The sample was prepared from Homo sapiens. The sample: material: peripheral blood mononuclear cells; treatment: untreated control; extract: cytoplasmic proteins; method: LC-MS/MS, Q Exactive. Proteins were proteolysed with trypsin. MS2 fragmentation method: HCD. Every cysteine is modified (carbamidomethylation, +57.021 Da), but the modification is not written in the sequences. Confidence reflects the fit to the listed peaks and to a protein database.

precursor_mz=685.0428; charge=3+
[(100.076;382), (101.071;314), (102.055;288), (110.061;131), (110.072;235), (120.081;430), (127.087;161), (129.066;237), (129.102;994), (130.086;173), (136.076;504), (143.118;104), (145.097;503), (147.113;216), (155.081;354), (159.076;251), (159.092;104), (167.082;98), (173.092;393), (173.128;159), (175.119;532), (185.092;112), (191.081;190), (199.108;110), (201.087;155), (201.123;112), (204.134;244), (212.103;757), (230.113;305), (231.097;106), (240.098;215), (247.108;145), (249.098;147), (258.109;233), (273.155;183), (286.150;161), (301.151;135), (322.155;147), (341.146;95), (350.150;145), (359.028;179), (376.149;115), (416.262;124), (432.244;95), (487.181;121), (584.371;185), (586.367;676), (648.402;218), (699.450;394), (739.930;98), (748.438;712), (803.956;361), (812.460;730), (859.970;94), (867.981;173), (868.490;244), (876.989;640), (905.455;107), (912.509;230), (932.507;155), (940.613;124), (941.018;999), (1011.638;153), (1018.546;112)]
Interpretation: ATGAEQEAQRAQLLGLIQR (confidence 99%)
Modifications: none
Formula: C86H149N29O29
Calculated mass: 2052.1076 Da
Mass error: -0.5 ppm
Explained intensity: 60%
Bond coverage: 11 of 18
Measured neutral mass: 2052.107 Da
Peak identities:
imm(Q): 101.07
imm(E): 102.06
int GA: 129.07
a2: 145.10
b2-H2O: 155.08
int TG: 159.08
b2: 173.09
y1: 175.12
int AE: 201.09
b3-H2O: 212.10
b3: 230.11
int EQ-H2O: 240.10
int EQ: 258.11
a4: 273.16
y2-NH3: 286.15
b4: 301.15
y3: 416.26
y10^2: 584.37
y5: 586.37
y11^2: 648.40
y6: 699.45
y13-NH3^2: 739.93
y13^2: 748.44
y14-NH3^2: 803.96
y15-H2O^2: 867.98
y15-H2O^2 isotope: 868.49
y15^2: 876.99
y16^2: 912.51
y17-NH3^2: 932.51
y17^2: 941.02
y9: 1011.64